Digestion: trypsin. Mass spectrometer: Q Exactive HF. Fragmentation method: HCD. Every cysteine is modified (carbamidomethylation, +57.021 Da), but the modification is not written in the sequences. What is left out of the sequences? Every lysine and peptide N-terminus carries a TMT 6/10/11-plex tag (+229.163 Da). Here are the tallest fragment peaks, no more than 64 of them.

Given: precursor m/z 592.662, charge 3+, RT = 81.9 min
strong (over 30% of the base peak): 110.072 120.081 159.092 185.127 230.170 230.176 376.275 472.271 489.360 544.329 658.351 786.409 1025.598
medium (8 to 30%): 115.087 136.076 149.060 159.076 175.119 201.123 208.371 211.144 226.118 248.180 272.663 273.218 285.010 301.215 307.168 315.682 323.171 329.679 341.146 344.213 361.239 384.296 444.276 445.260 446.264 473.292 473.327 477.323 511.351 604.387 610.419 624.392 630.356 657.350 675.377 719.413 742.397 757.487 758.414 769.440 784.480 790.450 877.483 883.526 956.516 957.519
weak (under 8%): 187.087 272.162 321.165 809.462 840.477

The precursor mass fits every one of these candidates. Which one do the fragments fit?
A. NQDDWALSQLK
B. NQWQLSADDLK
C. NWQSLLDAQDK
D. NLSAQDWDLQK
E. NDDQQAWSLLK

(B)
The counts of b and y ions that match are 4 for A, 10 for B, 3 for C, 3 for D and 3 for E.

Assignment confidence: 99%
Peak identities: 159.092: immonium W | 230.170: whole tag | 272.162: internal LSA | 344.213: b1 | 376.275: y1 | 444.276: a2 | 472.271: b2 | 489.360: y2 | 604.387: y3 | 630.356: a3 | 658.351: b3 | 719.413: y4 | 758.414: a4 | 786.409: b4 | 790.450: y5 | 877.483: y6